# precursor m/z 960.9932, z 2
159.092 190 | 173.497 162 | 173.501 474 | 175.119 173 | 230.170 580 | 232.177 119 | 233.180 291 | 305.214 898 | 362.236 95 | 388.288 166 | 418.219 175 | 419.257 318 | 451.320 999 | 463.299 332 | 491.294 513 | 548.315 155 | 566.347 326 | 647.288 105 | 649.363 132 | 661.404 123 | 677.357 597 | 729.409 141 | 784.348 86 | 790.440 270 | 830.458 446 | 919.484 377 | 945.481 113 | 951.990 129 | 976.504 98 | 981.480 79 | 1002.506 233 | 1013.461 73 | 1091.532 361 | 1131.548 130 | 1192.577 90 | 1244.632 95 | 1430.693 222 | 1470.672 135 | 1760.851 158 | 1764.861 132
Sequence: [+304.2071]-WGELEGDTYDK[+304.2071]
Estimated probability: 99%
Modifications: a TMTpro tag on the N-terminus and a TMTpro tag on K11
Theoretical neutral mass: 1919.9762 Da
Error: -2.3 ppm
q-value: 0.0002
Protein match: 5-cytosine rRNA methyltransferase NSUN4 (Nsun4, D4A099)
Organism: Rattus norvegicus
Observed mass: 1919.972 Da
Stretches of unproven order: none
Fragment annotation: 451.320 is y1, 566.347 is y2, 729.409 is y3, 830.458 is y4, 945.481 is y5, 1002.506 is y6, 1131.548 is y7, 1244.632 is y8, 1430.693 is y10, 491.294 is b1, 548.315 is b2, 677.357 is b3, 790.440 is b4, 919.484 is b5, 976.504 is b6, 1091.532 is b7, 1192.577 is b8, 1470.672 is b10, 463.299 is a1, 649.363 is a3, 951.990 is precursor-18^2, 159.092 is Imm-W, 305.214 is cleaved tag

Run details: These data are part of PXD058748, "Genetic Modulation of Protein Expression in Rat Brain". Sample species: Rattus norvegicus. Sample conditions: material: whole brain. The digestion used trypsin. Recorded with HCD fragmentation (instrument: Orbitrap Fusion).